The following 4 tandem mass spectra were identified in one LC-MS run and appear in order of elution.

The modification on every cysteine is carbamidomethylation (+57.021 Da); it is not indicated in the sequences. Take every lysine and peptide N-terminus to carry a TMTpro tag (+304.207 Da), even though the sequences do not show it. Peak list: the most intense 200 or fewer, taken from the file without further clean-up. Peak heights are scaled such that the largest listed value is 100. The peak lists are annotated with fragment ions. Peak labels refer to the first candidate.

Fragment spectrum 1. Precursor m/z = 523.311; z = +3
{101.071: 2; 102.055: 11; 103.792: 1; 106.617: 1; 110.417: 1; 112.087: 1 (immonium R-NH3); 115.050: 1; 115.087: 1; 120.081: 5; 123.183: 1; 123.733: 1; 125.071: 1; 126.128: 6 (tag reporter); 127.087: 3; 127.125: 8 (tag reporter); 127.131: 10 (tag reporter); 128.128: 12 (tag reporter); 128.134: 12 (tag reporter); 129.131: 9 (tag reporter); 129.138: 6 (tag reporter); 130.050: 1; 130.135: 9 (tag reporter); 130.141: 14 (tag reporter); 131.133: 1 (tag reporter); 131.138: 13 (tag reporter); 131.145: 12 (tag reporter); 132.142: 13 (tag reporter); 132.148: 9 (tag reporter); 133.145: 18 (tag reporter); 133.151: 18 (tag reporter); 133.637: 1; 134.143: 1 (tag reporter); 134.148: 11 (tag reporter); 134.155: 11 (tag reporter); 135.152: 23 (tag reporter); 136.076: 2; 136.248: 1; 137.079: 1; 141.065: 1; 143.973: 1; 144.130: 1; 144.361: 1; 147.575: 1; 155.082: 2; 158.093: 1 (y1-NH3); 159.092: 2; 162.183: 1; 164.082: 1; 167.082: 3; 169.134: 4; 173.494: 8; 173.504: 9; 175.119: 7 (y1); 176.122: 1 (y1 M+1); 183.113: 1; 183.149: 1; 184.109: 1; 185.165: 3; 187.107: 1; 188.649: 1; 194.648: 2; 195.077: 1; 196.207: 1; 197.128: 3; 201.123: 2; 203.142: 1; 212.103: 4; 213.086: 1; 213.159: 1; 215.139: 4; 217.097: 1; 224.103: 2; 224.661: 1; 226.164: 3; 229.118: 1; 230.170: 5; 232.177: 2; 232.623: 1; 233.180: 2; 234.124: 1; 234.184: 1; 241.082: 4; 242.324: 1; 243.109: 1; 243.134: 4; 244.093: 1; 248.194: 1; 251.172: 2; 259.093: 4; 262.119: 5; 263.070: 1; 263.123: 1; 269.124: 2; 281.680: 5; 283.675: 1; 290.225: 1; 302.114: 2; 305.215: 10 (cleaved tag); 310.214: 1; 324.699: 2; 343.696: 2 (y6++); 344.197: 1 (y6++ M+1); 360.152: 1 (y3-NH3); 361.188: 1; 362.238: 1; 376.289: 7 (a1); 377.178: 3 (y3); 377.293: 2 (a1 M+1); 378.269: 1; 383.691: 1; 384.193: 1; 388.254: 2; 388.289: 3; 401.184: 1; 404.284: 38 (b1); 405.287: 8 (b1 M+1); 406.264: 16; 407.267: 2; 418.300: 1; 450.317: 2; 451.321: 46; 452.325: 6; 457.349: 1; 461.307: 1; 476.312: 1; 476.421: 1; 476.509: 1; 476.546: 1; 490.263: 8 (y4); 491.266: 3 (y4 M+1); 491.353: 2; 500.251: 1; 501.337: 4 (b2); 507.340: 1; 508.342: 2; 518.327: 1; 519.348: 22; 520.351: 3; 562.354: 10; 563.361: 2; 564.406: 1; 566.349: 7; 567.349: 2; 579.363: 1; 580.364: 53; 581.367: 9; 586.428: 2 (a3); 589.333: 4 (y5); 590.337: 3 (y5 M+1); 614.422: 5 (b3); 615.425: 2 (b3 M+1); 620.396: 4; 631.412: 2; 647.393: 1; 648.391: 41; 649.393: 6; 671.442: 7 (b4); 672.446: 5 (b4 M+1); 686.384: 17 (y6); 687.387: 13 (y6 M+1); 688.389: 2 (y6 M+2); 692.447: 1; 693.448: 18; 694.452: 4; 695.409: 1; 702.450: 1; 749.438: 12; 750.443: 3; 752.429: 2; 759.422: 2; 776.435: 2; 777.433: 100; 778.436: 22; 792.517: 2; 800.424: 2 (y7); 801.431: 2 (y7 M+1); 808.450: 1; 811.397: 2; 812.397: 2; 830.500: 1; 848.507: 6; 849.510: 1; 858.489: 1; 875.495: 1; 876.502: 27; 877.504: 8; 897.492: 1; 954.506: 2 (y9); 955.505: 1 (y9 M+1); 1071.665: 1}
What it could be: {"VPIGPNPVLSDR": 0.99}
Monoisotopic mass: 1566.9054 Da | Bond coverage: 10 of 11 | Measured neutral mass: 1566.911 Da
Likely co-fragmented peptide: TIEEVIEK [z=3] - y1 451.321, b2 519.348, y2 580.364, b3 648.391, y3 693.448, b4 777.433, y4 792.517, b5 876.502

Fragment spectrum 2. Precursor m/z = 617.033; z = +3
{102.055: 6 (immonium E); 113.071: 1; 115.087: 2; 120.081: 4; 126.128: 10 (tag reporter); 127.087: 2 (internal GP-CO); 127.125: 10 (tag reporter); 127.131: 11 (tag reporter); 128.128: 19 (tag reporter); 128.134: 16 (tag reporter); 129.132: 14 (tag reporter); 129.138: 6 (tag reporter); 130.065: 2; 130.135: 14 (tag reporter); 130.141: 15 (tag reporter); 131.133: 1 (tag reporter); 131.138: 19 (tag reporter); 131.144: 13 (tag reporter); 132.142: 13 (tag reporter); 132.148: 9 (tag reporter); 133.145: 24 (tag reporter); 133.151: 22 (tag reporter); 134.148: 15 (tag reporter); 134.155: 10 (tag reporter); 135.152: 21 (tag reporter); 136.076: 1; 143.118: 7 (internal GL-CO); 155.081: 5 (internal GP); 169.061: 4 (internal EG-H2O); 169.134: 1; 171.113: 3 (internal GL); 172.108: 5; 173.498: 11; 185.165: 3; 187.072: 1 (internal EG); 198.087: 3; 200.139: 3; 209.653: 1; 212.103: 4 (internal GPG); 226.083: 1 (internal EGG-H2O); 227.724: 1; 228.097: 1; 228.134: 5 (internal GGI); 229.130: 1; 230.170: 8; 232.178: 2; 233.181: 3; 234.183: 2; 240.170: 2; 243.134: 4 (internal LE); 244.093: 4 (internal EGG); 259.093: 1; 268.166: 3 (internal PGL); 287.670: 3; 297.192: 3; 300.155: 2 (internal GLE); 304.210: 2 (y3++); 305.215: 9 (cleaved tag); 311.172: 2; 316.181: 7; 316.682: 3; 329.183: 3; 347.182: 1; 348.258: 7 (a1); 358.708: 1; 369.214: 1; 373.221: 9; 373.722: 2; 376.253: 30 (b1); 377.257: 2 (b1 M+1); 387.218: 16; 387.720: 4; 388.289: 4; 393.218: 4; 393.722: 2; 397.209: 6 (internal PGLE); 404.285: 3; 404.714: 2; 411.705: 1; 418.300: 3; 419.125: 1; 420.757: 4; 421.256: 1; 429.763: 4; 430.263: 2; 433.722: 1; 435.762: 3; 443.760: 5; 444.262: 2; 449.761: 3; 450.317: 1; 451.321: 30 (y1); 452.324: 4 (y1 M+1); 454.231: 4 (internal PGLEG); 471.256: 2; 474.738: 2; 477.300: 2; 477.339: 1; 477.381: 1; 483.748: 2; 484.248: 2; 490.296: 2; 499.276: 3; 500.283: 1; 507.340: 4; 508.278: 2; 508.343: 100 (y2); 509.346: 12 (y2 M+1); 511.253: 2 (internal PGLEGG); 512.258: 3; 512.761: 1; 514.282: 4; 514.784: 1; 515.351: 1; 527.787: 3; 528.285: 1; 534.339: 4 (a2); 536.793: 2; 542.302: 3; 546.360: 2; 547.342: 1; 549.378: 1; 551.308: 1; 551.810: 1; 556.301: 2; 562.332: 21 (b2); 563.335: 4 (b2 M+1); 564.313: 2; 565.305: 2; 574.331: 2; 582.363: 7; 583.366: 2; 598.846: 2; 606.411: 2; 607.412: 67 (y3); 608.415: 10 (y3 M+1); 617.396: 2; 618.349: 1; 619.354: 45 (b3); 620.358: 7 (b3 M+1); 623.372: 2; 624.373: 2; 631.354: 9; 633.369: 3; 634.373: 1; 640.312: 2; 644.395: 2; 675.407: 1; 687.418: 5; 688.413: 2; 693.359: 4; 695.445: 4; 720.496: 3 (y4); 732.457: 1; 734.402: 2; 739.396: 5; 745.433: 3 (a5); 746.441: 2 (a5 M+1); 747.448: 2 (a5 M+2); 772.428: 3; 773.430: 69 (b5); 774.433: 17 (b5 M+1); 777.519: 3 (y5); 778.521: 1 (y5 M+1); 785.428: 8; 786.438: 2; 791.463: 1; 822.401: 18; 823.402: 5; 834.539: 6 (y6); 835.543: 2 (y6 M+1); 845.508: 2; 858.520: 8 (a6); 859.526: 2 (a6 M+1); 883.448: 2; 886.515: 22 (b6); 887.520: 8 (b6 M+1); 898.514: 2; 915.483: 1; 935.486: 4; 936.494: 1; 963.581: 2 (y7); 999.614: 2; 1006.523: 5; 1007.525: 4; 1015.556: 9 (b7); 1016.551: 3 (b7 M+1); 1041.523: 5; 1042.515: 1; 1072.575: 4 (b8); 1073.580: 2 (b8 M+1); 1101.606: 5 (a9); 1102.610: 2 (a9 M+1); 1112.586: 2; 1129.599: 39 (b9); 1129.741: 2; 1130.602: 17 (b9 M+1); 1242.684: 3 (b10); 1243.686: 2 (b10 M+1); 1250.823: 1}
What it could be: {"AWGPGLEGGIVGK": 0.99}
Monoisotopic mass: 1848.0755 Da | Bond coverage: 11 of 12 | From protein: Filamin-A (Flna, Q8BTM8) | Measured neutral mass: 1848.077 Da

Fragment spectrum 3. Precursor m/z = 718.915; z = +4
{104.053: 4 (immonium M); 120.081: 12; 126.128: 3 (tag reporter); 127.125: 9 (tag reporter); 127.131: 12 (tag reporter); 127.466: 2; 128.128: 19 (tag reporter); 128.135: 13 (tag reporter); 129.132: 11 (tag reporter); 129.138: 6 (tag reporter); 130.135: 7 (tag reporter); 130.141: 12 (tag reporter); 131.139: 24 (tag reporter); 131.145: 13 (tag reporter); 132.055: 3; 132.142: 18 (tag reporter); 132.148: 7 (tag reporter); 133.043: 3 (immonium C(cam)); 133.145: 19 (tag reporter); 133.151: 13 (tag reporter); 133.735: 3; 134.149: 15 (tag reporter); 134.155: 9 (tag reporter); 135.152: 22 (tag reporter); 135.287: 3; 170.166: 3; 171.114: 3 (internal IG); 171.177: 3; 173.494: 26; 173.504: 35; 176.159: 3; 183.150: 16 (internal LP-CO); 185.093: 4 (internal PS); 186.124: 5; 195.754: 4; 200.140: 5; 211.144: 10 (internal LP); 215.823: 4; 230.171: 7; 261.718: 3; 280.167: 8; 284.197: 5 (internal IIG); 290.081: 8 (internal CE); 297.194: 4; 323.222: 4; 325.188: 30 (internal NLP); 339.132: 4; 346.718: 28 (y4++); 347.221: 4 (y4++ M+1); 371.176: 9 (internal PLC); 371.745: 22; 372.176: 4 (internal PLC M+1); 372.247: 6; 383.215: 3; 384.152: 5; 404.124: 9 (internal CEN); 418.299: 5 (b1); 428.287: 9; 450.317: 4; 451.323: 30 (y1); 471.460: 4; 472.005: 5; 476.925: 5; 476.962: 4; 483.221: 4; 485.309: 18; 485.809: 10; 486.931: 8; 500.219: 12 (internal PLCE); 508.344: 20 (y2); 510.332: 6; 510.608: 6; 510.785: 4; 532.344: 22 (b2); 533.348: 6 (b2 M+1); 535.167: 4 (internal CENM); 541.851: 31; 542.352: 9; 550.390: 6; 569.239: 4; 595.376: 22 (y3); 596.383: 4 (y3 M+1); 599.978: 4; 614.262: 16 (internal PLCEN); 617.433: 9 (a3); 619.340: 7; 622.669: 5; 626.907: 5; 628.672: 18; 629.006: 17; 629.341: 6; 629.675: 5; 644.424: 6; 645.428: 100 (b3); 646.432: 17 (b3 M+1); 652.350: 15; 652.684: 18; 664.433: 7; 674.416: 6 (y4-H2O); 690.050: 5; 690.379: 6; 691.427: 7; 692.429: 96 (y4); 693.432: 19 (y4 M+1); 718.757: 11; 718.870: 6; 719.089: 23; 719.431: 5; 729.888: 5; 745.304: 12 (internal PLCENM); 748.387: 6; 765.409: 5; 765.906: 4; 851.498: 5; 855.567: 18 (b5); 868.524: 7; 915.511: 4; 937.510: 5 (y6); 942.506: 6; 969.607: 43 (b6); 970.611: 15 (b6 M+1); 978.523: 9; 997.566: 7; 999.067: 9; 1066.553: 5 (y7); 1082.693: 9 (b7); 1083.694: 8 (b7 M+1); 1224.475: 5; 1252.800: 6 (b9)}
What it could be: {"LNLPINIIGLAPLCENMPSGK": 0.99}
Monoisotopic mass: 2871.6211 Da | Bond coverage: 13 of 20 | From protein: Cytosol aminopeptidase (Lap3, Q9CPY7) | Measured neutral mass: 2871.631 Da

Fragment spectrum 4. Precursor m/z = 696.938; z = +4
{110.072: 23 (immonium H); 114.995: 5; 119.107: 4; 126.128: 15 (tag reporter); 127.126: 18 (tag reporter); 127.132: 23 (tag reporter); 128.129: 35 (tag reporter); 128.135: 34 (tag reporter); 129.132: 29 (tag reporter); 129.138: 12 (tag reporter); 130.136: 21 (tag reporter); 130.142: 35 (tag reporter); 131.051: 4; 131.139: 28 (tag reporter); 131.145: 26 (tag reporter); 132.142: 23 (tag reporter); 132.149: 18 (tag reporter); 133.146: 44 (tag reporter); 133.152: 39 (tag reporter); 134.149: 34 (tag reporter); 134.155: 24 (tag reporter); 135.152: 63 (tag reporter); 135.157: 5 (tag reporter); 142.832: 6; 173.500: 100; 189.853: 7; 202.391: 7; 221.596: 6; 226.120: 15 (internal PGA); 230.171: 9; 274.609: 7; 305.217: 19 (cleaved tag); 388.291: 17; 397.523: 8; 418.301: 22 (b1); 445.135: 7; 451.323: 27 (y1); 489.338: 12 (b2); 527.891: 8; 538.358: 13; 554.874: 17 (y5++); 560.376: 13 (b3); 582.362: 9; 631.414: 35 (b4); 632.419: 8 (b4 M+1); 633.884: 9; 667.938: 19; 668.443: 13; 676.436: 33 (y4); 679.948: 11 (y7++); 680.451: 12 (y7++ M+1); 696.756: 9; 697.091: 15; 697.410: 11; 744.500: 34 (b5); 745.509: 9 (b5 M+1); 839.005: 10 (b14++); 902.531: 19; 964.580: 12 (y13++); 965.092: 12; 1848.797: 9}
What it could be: {"LAAAILGGVDQIHIKPGAK": 0.99}
Monoisotopic mass: 2783.7207 Da | Bond coverage: 10 of 18 | From protein: rRNA 2'-O-methyltransferase fibrillarin (Fbl, P35550) | Measured neutral mass: 2783.723 Da

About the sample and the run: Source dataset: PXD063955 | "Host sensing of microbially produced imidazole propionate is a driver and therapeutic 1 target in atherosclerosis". The sample comes from Mus musculus. The proteins were cleaved with trypsin. Instrument used: Orbitrap Fusion. Fragmentation used: HCD.